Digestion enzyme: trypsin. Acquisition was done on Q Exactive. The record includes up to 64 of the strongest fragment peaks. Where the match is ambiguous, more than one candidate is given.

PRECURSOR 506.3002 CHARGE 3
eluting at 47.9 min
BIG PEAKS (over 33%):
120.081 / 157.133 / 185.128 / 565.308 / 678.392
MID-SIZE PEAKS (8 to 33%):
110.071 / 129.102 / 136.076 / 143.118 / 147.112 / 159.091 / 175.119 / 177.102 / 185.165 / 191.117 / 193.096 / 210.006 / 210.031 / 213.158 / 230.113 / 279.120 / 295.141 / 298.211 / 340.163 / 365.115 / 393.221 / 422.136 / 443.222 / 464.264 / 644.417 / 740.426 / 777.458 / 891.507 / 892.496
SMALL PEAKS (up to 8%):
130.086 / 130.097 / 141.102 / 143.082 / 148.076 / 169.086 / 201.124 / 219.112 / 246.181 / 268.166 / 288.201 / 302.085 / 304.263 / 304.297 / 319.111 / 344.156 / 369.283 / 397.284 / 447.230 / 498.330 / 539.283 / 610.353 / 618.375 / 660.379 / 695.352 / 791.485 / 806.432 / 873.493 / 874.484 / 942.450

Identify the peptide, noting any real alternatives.
#1 AILVTQNVLTAFAR 0.99

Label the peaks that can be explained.
565.308	y5
678.392	y6
120.081	immonium F
157.133	a2
185.128	b2
464.264	y4
175.119	y1
891.507	y8
298.211	b3
393.221	y3
185.165	int. LV-28
740.426	b7
777.458	y7
230.113	int. TQ
191.117	int. AF-28
213.158	int. LV
443.222	int. VTQN
344.156	int. TQN
874.484	y8-17
201.124	int. VT
660.379	y6-18
397.284	b4
498.330	b5
219.112	int. AF
873.493	y8-18
447.230	y4-17
610.353	y11^2+
369.283	a4